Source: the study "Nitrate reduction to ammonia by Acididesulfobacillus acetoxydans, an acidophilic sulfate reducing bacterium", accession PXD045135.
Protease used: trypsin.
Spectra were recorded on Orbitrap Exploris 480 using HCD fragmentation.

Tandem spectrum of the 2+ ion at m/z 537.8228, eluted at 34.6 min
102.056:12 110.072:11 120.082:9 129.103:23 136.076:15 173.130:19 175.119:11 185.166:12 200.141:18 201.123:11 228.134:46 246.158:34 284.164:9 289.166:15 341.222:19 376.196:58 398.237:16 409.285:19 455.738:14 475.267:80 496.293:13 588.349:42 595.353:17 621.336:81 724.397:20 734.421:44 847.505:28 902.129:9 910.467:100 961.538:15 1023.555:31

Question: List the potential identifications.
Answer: LNLIFIDAR
Confidence: 99%

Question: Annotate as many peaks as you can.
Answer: [(175.119, "y1"), (246.158, "y2"), (621.336, "y5"), (734.421, "y6"), (847.505, "y7"), (961.538, "y8"), (228.134, "b2"), (341.222, "b3"), (200.141, "a2"), (120.082, "F immonium")]
Apparently also in the isolation window: RPELVEADIIVSGGR [z=3] - y4 376.196, y5 475.267, y6 588.349, b5 595.353, b6 724.397, b8 910.467, b9 1023.555